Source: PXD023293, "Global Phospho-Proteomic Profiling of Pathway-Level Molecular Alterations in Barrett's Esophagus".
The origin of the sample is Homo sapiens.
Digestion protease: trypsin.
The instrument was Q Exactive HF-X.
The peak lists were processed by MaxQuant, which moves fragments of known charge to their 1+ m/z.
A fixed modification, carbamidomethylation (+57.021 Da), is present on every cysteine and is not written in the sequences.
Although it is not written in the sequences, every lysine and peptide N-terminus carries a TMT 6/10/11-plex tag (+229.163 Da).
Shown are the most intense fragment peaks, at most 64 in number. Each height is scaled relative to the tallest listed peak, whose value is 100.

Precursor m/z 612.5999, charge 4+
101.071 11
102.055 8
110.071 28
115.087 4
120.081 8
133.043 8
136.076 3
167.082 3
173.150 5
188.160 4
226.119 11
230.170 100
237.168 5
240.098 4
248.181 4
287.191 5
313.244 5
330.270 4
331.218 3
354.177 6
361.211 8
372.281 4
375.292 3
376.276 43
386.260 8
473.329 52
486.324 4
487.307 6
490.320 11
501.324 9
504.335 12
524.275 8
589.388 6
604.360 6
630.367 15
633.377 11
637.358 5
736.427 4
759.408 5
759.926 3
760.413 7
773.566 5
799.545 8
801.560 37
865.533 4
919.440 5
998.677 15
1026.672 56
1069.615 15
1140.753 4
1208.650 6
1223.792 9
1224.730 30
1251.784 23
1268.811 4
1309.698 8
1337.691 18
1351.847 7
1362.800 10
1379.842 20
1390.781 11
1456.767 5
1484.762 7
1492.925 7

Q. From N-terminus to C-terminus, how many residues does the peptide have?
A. Residue count: 15.

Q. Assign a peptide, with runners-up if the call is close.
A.
1. GITEECLKQPSLEQK | 0.99

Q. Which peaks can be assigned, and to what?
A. y1 376.28, y2 504.34, y3 633.38, b1 287.19, b3 501.32, b4 630.37, b5 759.41, b6 919.44, y2-H2O 486.32, y2-NH3 487.31, a2 372.28, a3 473.33, immonium Q 101.07, immonium E 102.06, immonium C(cam) 133.04, intact tag 230.17

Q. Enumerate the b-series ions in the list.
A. b1, b3, b4, b5 and b6.